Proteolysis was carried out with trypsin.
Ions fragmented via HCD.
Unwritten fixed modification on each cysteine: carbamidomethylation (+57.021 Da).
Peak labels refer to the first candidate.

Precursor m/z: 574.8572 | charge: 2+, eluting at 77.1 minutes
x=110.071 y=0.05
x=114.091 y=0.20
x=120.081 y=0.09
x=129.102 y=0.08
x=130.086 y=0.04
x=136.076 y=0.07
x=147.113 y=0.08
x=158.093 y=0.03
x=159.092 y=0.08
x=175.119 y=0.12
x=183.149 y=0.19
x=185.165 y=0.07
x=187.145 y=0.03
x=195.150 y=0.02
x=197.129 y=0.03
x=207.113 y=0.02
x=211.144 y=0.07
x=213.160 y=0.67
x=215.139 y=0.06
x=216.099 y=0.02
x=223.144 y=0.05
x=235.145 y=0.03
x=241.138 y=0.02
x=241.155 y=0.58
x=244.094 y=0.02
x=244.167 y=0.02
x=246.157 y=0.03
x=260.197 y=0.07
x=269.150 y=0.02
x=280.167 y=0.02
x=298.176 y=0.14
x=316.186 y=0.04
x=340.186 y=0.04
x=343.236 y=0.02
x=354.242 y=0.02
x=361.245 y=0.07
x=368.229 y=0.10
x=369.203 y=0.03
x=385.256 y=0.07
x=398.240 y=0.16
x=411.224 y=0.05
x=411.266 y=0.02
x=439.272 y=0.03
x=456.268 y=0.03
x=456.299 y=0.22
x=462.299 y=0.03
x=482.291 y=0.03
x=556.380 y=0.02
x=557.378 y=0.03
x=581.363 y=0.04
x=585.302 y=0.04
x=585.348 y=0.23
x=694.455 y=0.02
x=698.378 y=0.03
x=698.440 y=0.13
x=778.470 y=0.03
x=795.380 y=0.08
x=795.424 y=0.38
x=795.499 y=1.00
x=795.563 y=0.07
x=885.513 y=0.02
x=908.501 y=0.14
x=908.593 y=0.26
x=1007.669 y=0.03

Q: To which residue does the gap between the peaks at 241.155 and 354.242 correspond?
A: That is a gap of 113.087, so it matches leucine or isoleucine (L/I) (residue mass 113.084).

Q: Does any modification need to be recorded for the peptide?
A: Yes. On the peptide: acetylation on the N-terminus.

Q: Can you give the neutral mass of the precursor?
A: The calculation (m/z − 1.00728) × 2 returns 1147.700 Da.

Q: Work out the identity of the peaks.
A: {"175.119": "y1", "385.256": "y3", "398.240": "y7^2+", "241.155": "b2", "354.242": "b3", "158.093": "y1-NH3", "368.229": "y3-NH3", "223.144": "b2-H2O", "114.091": "a1", "213.160": "a2", "340.186": "internal PIE", "411.224": "internal PIEA"}

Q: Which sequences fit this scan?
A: (+42.01)-VVLPIEAPIR (near certain, 98%)

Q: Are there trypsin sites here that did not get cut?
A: No missed sites.

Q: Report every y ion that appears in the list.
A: y1, y3 and y7.

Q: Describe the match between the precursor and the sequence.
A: The calculated m/z equals 574.8555; accordingly, the error equals +2.9 ppm.

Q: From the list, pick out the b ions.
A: b2 and b3.